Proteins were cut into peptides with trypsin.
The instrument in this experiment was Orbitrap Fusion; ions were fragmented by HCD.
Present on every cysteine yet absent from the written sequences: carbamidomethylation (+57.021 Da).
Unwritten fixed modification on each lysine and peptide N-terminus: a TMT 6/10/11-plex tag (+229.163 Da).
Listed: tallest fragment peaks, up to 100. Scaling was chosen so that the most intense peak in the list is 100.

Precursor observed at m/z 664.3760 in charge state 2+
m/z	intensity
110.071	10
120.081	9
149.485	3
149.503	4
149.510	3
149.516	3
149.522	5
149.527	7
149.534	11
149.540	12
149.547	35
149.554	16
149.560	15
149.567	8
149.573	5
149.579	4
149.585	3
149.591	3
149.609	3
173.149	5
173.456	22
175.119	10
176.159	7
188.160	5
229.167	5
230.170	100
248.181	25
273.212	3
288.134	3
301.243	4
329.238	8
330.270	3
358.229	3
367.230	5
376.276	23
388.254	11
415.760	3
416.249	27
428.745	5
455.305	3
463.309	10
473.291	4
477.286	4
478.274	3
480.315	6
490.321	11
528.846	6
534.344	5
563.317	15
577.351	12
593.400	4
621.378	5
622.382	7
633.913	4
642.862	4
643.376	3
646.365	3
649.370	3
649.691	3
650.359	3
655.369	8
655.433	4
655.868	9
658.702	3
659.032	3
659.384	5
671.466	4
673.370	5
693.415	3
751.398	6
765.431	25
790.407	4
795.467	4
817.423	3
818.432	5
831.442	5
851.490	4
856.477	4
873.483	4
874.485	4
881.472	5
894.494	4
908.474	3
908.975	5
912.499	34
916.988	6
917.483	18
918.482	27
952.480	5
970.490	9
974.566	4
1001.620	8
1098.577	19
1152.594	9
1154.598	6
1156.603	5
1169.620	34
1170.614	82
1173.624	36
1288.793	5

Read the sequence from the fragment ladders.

The precursor is at m/z 664.3760, its charge is 2+, and its neutral mass is 1326.737 Da.

With water plus a proton (19.018) as the starting point, the y ladder from the C-terminus reads:
y1 376.276: +357.258 = K(+229.16)
y2 490.321: +114.045 = N
y3 577.351: +87.030 = S
y5 765.431: +188.080 = a gap that fits G + M, or S + T (order open)
y6 912.499: +147.068 = F
Going from the last y ion to the whole peptide (MH+): 415.25 = W with the terminal +229.16

b series, N-terminal end first, starting from the mass of a proton (1.007):
b1 416.249: +415.242 = W with the terminal +229.16
b2 563.317: +147.068 = F
b4 751.398: +188.081 = a gap that fits G + M, or S + T (order open)
b6 952.480: +201.082 = a gap that fits N + S (order open)
MH+ less water exceeds the last b ion by 357.25, corresponding to K(+229.16)

Partial sequence: WF[188.081 Da]SNK.

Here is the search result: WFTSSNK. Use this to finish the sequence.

Gap 188.081 -> TS (188.080)
Its calculated mass is 1326.734 Da, and the precursor gives 1326.737.

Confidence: 0.98
Peak identities: y(1) (376.28), y(2) (490.32), y(3) (577.35), y(5) (765.43), y(6) (912.50), b(1) (416.25), b(2) (563.32), b(4) (751.40), b(6) (952.48), y(2)-NH3 (473.29), y(6)-H2O (894.49), a(1) (388.25), precursor-H2O^2 (655.37), Imm-F (120.08), intact tag (230.17), precursor-H2O^2 isotope (655.87)